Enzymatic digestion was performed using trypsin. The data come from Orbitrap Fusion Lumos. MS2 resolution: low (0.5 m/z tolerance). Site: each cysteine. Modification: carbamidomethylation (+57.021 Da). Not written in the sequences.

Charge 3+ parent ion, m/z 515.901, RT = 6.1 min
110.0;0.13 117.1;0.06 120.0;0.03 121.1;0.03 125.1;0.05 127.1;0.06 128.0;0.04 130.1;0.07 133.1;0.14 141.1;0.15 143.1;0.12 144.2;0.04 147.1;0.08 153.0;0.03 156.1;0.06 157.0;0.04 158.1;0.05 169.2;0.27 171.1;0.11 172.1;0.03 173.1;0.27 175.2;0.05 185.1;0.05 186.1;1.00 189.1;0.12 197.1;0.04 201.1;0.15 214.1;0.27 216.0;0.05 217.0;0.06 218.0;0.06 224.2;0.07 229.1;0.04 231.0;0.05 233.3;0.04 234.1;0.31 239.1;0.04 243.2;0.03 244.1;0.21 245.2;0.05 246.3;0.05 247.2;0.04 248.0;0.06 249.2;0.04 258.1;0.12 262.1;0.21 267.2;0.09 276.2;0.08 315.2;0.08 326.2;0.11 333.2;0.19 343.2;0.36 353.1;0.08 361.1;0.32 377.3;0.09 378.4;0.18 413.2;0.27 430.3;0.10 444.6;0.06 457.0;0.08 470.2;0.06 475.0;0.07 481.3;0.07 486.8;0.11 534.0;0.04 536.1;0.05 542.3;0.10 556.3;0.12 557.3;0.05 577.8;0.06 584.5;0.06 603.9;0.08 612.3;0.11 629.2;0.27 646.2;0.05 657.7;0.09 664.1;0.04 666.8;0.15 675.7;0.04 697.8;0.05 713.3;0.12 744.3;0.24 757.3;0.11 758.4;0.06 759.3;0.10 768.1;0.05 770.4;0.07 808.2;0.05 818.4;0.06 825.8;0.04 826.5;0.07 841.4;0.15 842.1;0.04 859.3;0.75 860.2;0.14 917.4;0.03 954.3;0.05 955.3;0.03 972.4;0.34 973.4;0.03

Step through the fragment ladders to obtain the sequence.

Precursor m/z = 515.901, charge = 3+, neutral mass = 1544.681 Da.

The y ions, taken from the C-terminus, build up from water plus a proton (19.018):
y1 147.1: +128.1 = K/Q
y2 276.2: +129.1 = E
y3 413.2: +137.0 = H
y4 542.3: +129.1 = E
y5 629.2: +86.9 = S
y6 744.3: +115.1 = D
y7 859.3: +115.0 = D
y8 972.4: +113.1 = L/I
Subtracting the last y ion from MH+: 573.3 = residues not identified by this step

Take a proton (1.007) as the start and read the b series from the N-terminus:
b2 214.1: +213.1 = tentatively G + R, or N + V, order unknown
b(n) 917.4: +703.3 = residues not identified by this step

Joining the ladders at b 214.1 and y 972.4: 360.2 = residues not identified by this step

That gives (213.1 Da)(360.2 Da)LDDSEHE(K/Q); these steps do not settle the rest. L = Leu or Ile.

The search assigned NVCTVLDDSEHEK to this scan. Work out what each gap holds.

213.1 = NV (calculated 213.111)
360.2 = C(cam)TV (calculated 360.147)
Its calculated mass is 1544.678 Da, and the precursor gives 1544.681.

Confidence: very strong
Annotated peaks: 110.0 is immonium H; 147.1 is y1; 186.1 is a2; 197.1 is b2-NH3; 214.1 is b2; 258.1 is y2-H2O; 276.2 is y2; 315.2 is y5++; 413.2 is y3; 430.3 is y7++; 486.8 is y8++; 542.3 is y4; 556.3 is b5-H2O; 557.3 is b5-H2O M+1; 629.2 is y5; 666.8 is y11++; 744.3 is y6; 859.3 is y7; 860.2 is y7 M+1; 917.4 is b8; 972.4 is y8; 973.4 is y8 M+1